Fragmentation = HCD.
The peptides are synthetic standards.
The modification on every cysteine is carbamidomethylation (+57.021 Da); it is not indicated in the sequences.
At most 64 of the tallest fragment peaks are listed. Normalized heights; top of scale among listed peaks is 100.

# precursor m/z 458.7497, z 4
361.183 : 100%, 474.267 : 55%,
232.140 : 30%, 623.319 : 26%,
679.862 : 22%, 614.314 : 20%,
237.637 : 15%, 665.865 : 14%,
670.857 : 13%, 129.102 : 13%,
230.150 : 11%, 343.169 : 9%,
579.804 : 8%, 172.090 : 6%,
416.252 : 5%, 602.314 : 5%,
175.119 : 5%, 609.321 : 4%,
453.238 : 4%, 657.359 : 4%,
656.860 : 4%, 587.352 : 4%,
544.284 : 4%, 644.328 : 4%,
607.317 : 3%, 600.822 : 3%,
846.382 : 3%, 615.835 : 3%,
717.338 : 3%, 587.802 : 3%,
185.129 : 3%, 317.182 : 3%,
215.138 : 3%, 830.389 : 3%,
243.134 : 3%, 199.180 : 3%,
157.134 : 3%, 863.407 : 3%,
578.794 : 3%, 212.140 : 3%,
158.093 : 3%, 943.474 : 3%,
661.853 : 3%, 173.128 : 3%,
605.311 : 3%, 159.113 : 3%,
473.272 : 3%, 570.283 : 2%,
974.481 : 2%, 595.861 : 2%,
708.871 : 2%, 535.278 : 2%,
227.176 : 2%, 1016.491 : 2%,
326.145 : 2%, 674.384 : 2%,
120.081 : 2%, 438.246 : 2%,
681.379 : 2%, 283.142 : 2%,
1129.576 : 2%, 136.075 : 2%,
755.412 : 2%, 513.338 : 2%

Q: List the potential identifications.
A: TKSVGEDEKLASLLEGR
Posterior probability: 98%
Other candidates: none found

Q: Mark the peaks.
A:
- 157.134: int LA-CO
- 158.093: y1-NH3+
- 172.090: y3-H2O++
- 175.119: y1+
- 185.129: int LA
- 199.180: int LL-CO
- 212.140: b2-H2O+
- 215.138: int LE-CO
- 227.176: int LL
- 230.150: b2+
- 232.140: y2+
- 237.637: y4++
- 243.134: int LE
- 317.182: b3+
- 343.169: y3-H2O+
- 361.183: y3+
- 416.252: b4+
- 473.272: b5+
- 474.267: y4+
- 535.278: b10-H2O++
- 544.284: b10++
- 579.804: b11++
- 587.352: y5+
- 602.314: b6+
- 614.314: b12-H2O++
- 615.835: y11++
- 623.319: b12++
- 657.359: y6-NH3+
- 670.857: b13-H2O++
- 674.384: y6+
- 679.862: b13++
- 708.871: y13++
- 717.338: b7+
- 846.382: b8+
- 974.481: b9+

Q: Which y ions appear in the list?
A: y1, y2, y3, y4, y5, y6, y11 and y13.

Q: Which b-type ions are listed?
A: b2, b3, b4, b5, b6, b7, b8, b9, b10, b11, b12 and b13.

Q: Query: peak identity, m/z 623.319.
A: The signal at m/z 623.319 corresponds to b12++, namely the first 12 residues (TKSVGEDEKLAS), charge 2+.

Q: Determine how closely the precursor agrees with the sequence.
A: The deviation from the calculated m/z of 458.7495 is +0.5 ppm.